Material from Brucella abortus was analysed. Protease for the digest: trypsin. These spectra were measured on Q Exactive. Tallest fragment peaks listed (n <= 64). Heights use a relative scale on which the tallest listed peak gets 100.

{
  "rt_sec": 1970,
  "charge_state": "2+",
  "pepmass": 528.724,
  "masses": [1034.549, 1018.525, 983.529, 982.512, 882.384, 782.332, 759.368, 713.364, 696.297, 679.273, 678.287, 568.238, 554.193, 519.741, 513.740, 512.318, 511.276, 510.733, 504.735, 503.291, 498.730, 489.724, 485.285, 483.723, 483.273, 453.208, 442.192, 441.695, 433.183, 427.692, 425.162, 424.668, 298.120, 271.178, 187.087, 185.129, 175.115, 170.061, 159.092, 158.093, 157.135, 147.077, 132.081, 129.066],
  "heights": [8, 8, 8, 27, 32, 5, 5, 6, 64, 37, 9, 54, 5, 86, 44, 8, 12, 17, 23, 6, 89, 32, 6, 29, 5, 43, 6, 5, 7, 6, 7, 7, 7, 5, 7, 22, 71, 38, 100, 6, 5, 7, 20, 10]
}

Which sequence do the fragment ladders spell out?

Precursor neutral mass is 1055.433 Da (m/z 528.724, charge state 2+).

The y series is read from the C-terminus and starts from water plus a proton (19.018):
y? 453.208: +434.190 = an unassigned stretch
y? 568.238: +115.030 = D
y? 696.297: +128.059 = Q
y? 882.384: +186.087 = W
Remaining mass between the last y ion and MH+: 174.06 = maybe S + S

Putting the steps together: [174.06 Da]WQD[434.190 Da]. This is not a full sequence.

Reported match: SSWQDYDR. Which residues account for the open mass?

174.06 Da is SS, whose residues add up to 174.064.
434.190 Da is YDR, whose residues add up to 434.191.
Total: 1055.431 Da calculated, 1055.433 Da from the precursor.

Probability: 99%
Identified fragments:
147.077: a2+
158.093: y1-NH3+
159.092: W immonium
433.183: y6-NH3++
441.695: y6++
453.208: y3+
568.238: y4+
678.287: y5-H2O+
679.273: y5-NH3+
696.297: y5+
882.384: y6+